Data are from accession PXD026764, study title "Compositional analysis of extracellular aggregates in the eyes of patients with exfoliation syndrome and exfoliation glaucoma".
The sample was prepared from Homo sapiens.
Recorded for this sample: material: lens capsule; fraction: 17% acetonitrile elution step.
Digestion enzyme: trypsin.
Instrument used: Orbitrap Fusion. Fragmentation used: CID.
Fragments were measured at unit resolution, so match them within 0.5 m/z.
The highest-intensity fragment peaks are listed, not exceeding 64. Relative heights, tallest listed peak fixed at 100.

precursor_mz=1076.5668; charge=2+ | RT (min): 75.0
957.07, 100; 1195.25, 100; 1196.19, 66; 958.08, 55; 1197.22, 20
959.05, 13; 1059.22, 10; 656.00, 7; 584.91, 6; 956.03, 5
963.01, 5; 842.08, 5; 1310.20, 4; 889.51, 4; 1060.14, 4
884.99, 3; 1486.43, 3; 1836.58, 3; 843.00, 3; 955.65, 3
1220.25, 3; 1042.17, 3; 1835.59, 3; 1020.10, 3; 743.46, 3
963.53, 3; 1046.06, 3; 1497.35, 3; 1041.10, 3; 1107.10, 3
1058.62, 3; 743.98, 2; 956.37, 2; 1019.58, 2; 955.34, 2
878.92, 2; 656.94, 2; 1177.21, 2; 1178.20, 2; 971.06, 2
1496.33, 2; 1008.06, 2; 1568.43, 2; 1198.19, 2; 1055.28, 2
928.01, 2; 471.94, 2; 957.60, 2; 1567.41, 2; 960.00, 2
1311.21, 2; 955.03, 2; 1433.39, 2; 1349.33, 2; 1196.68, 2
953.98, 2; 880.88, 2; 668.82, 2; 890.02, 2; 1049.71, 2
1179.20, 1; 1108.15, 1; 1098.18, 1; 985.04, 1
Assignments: 743.98: y7, 1195.25: y11, 1310.20: y12 +D, 1496.33: y13 +W, 471.94: b2 +(tmt)-EL, 584.91: b3 +L, 656.00: b4 +A, 842.08: b5 +W, 957.07: b6 +D, 1835.59: b14, 1177.21: y11-H2O, 656.94: b4 isotope, 1196.19: y11 isotope, 1311.21: y12 isotope, 1836.58: b14 isotope
Top candidate: (tmt)-ELLAWDPPQELQADAAR, high
Calculated mass: 2151.1163 Da
Intensity explained: 60%
Backbone bonds with an ion: 7 of 16
Source protein: Serine protease 56 (PRSS56, P0CW18)
Protein's organism: Homo sapiens
Residues whose order the peaks leave open: E1-L2, P7-E10, L11-D14, A15-R17